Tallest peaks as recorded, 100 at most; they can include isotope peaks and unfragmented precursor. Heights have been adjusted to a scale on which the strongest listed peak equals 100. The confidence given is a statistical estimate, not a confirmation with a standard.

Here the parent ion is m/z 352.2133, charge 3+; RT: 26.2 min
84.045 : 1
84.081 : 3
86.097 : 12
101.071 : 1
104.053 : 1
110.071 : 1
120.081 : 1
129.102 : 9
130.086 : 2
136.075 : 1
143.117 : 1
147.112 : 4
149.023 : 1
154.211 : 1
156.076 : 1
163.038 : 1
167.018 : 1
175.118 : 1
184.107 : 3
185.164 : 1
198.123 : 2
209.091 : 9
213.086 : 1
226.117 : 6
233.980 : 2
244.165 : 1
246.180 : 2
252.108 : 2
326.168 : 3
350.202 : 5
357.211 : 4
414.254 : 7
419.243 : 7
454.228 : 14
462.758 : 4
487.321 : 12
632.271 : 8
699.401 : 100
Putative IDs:
- LNKPDLQVK, 99%
Calculated monoisotopic mass: 1053.6182 Da; Precursor mass error: -0.2 ppm; Share of listed intensity explained: 80%; Bonds covered: 5 of 8; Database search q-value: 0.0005; Order not shown by the fragments: L1-N2, P4-D5, L6-Q7
Peak assignments:
84.05 immonium Q-NH3
84.08 immonium K-NH3
86.10 immonium L/I
101.07 immonium Q
129.10 y1-H2O
130.09 y1-NH3
147.11 y1
213.09 int. PD
244.17 y4++
246.18 y2
326.17 int. PDL
350.20 y6++
357.21 y3-NH3
414.25 y7++
454.23 int. PDLQ
462.76 y8-NH3++
487.32 y4
699.40 y6

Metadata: Proteins were proteolysed with trypsin. What were the spectra measured on? Q Exactive.